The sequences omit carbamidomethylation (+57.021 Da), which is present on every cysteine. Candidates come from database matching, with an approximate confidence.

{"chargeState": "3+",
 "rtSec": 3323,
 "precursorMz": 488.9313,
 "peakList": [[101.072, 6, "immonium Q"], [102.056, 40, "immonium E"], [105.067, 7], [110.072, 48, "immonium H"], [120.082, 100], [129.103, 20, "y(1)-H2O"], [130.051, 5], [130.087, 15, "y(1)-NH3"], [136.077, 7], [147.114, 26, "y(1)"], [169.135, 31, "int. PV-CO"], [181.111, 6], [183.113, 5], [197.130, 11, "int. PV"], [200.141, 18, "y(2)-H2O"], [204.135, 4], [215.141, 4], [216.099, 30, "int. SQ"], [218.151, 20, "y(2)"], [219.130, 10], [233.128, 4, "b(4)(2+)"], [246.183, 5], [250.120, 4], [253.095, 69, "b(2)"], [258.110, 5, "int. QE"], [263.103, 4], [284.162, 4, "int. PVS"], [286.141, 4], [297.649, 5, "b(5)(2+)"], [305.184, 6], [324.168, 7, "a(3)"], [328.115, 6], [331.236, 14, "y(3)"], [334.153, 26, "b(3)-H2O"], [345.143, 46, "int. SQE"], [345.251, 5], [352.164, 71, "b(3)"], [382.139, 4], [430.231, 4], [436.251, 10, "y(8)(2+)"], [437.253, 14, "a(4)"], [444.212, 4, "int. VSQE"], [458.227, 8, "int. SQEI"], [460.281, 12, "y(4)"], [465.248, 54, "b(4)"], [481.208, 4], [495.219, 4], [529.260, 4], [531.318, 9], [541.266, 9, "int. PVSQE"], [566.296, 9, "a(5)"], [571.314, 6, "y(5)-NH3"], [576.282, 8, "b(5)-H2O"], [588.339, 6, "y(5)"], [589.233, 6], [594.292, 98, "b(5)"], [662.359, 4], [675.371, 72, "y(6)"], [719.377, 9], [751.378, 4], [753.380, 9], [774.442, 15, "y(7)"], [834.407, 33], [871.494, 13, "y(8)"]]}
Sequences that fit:
* HDVIEPVSQEIAK - 0.99
Chemical formula: C64H105N17O22
Monoisotopic mass: 1463.7620 Da
Share of listed intensity explained: 76%
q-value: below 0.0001
Source protein: NADH-ubiquinone oxidoreductase 78 kDa subunit, mitochondrial (CAALFM_CR10140WA, A0A1D8PU51)
Residues: 645-657
Protein's organism: Candida albicans
Measured neutral mass: 1463.772 Da

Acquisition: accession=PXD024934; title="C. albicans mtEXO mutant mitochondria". Organism of origin: Candida albicans. Sample conditions: material: isolated mitochondria; extract: FASP trypsin digest. Digest: trypsin. Precursors were fragmented using HCD; instrument: LTQ Orbitrap Elite.